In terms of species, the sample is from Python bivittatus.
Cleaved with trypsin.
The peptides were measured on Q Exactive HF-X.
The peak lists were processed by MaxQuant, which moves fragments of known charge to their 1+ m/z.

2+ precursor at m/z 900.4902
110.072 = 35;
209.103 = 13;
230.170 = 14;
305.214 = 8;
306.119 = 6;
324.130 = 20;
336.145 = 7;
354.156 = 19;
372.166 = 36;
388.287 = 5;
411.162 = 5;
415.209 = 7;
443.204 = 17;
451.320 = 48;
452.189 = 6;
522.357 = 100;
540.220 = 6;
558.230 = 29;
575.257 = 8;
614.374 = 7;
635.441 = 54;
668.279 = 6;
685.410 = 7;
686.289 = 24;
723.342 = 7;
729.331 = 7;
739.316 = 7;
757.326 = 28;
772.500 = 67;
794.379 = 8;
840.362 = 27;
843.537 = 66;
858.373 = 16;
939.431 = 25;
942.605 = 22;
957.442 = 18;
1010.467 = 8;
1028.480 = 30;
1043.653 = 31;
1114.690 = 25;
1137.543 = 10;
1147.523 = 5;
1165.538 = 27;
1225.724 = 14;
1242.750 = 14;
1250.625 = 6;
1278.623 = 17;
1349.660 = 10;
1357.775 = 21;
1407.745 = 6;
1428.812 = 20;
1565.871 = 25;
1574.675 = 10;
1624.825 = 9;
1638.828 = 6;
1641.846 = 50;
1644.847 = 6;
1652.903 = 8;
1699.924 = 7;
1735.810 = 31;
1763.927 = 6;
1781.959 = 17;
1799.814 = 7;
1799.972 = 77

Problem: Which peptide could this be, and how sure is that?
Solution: FSHADQATVAHIAK(tmtpro) (very high, 99%)

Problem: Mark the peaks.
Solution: 110.07 [Imm-H]; 209.10 [int. HA]; 305.21 [intact tag]; 324.13 [int. HAD]; 354.16 [b3-H2O]; 372.17 [b3]; 411.16 [int. SHAD]; 415.21 [a4]; 443.20 [b4]; 451.32 [y1]; 452.19 [int. HADQ]; 522.36 [y2]; 540.22 [b5-H2O]; 558.23 [b5]; 635.44 [y3]; 668.28 [b6-H2O]; 686.29 [b6]; 729.33 [a7]; 739.32 [b7-H2O]; 757.33 [b7]; 772.50 [y4]; 840.36 [b8-H2O]; 843.54 [y5]; 858.37 [b8]; 939.43 [b9-H2O]; 942.61 [y6]; 957.44 [b9]; 1010.47 [b10-H2O]; 1028.48 [b10]; 1043.65 [y7]; 1114.69 [y8]; 1137.54 [a11]; 1147.52 [b11-H2O]; 1165.54 [b11]; 1225.72 [y9-NH3]; 1242.75 [y9]; 1250.63 [a12]; 1278.62 [b12]; 1349.66 [b13]; 1357.78 [y10]; 1428.81 [y11]; 1565.87 [y12]; 1652.90 [y13]; 1799.97 [p]

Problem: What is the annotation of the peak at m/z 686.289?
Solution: The signal at m/z 686.289 is annotated b6: the first 6 residues (FSHADQ), charge 1+.

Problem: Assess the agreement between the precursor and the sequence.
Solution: The computed m/z is 900.4898; the error is therefore +0.4 ppm.